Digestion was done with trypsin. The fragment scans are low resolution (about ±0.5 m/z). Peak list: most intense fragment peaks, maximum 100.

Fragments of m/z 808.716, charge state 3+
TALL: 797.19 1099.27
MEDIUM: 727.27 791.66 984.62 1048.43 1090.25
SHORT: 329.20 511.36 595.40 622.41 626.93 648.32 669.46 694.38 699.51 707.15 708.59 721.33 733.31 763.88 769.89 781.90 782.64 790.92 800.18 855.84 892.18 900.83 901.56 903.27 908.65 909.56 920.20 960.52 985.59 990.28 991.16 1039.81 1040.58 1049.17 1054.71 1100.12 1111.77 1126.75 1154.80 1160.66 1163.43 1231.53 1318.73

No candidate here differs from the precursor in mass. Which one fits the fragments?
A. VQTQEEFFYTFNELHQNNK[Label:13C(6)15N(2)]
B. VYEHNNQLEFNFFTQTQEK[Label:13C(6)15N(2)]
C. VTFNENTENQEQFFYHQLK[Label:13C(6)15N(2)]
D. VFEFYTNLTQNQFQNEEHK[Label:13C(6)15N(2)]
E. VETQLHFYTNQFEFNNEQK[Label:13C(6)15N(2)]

A, peptide VQTQEEFFYTFNELHQNNK[Label:13C(6)15N(2)]. b and y ions matched in the spectrum: 12 for A, 4 for B, 3 for C, 2 for D and 4 for E.

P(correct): 0.99
Assignments: 708.59 = y11^2 | 727.27 = y17-H2O^3 | 733.31 = y17^3 | 769.89 = y18-H2O^3 | 781.90 = y12^2 | 920.20 = y14^2 | 984.62 = y15^2 | 1048.43 = y16^2 | 1090.25 = y17-H2O^2 | 1099.27 = y17^2